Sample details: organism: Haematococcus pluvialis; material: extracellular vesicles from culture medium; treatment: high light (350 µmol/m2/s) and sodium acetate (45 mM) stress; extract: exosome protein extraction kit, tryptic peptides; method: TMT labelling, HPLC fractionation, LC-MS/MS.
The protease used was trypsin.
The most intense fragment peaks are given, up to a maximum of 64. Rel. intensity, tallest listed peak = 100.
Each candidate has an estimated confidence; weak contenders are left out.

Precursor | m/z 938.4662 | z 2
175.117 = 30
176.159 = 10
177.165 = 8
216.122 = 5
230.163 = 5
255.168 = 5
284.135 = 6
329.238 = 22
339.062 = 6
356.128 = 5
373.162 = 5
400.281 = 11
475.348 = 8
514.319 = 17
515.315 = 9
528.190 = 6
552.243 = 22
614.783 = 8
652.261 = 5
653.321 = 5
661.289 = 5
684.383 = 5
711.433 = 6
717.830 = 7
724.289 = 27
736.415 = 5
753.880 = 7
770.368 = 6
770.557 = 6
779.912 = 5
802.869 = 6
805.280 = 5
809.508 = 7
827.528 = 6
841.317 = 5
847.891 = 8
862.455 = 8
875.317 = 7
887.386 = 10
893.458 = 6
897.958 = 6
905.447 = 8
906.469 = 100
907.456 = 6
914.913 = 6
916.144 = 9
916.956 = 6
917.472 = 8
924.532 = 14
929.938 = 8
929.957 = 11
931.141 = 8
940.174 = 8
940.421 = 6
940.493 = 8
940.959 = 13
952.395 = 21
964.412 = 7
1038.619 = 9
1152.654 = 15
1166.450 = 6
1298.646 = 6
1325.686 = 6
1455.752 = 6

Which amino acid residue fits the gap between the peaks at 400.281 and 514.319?
The match is asparagine (N): gap 114.038, residue mass 114.043.

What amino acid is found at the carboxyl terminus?
R = arginine.

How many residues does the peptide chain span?
15 residues long.

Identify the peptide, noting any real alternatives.
[+229.1629]-VANPVVDLDGDEM[+15.9949]TR (very strong, 99%)

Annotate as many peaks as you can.
175.117 (y_1+); 329.238 (b_1+); 400.281 (b_2+); 514.319 (b_3+); 552.243 (y_4+); 724.289 (y_6+); 809.508 (b_6+); 906.469 (prec-CH4SO++); 924.532 (b_7+); 929.957 (prec-NH3++); 952.395 (y_8+); 1152.654 (b_9+)

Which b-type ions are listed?
b1, b2, b3, b6, b7 and b9.

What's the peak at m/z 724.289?
m/z 724.289 is identified as y_6+, representing the last 6 residues (GDEMTR), charge 1+.